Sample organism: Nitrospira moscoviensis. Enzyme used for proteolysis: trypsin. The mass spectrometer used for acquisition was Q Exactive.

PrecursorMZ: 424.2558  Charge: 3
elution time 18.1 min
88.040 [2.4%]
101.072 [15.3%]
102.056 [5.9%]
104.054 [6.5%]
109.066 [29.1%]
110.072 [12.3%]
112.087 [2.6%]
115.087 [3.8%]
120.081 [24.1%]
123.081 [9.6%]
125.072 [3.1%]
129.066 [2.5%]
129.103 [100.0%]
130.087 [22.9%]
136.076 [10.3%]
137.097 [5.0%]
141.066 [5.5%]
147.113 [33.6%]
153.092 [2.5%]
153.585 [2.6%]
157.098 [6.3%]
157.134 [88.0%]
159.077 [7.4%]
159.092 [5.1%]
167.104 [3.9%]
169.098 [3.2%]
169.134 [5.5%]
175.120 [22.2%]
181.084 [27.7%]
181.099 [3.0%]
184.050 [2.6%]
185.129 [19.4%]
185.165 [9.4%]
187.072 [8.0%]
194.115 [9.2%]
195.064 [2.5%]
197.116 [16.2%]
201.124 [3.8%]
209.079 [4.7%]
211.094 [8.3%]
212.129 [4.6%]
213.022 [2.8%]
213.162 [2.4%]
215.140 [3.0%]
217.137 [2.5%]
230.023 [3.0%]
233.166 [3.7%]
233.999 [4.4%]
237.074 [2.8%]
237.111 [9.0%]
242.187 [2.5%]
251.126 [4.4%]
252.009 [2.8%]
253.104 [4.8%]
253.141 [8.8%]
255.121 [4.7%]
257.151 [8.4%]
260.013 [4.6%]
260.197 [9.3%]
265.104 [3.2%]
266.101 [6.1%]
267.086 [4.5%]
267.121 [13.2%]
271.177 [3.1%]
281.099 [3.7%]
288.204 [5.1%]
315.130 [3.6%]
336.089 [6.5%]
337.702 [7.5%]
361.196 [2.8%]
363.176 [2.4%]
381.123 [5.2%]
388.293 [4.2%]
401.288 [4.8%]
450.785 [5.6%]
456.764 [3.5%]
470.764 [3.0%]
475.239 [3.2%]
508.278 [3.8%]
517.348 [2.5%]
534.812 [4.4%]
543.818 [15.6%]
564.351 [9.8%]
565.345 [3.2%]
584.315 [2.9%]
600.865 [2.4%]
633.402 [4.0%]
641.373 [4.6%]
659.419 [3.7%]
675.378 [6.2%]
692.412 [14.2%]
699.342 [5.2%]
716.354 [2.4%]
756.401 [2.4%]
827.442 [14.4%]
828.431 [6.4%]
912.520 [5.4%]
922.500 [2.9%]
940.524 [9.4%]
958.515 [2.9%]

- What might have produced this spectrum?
  - ALADQLRDKLK (99%)

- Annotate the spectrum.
  imm(D) (88.040); imm(Q) (101.072); imm(R-NH3) (112.087); y1-H2O (129.103); y1-NH3 (130.087); y1 (147.113); a2 (157.134); b2 (185.129); y2-H2O (242.187); y2 (260.197); int. ADQ (315.130); y3 (388.293); y7(2+) (450.785); y9-H2O(2+) (534.812); y9(2+) (543.818); y5 (659.419)